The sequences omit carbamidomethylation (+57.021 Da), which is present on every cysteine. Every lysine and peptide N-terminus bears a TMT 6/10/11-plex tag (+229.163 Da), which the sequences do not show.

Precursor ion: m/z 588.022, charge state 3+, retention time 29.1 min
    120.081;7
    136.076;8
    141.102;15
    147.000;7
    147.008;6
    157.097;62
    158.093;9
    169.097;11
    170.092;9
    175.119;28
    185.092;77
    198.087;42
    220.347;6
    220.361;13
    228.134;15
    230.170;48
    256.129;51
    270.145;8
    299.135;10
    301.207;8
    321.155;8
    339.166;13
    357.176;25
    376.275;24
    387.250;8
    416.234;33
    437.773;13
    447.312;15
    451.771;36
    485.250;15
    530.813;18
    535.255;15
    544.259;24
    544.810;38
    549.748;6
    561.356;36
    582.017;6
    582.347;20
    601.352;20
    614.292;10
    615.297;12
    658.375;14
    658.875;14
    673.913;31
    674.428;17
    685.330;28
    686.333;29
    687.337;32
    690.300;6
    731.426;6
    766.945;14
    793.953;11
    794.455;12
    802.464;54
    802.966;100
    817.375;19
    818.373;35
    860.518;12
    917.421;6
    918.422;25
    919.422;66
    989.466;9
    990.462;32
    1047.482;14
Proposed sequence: ADKEWINAK
Confidence in the match: 0.99
Mods: only the fixed ones; Molecular formula: C72[13C]12H135N16[15N]3O21; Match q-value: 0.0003; Species: Oceanidesulfovibrio marinus; Observed mass: 1761.044 Da; Order not fixed by the main ion series: none
What each peak is: 376.275 -> y1, 447.312 -> y2, 561.356 -> y3, 860.518 -> y5, 673.913 -> y7++, 731.426 -> y8++, 301.207 -> b1, 416.234 -> b2, 387.250 -> b3++, 451.771 -> b4++, 544.810 -> b5++, 601.352 -> b6++, 658.375 -> b7++, 582.017 -> precursor-H2O+++, 582.347 -> precursor-NH3+++, 485.250 -> internal WINA, 230.170 -> intact tag, 658.875 -> b7++ isotope

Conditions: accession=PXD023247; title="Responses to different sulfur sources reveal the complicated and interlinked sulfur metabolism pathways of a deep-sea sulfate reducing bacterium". Source organism: Oceanidesulfovibrio marinus. Recorded for this sample: run type: fraction series; strain: CS1; material: cells. The proteins underwent trypsin digestion. Instrument used: Q Exactive Plus. Fragmentation used: HCD.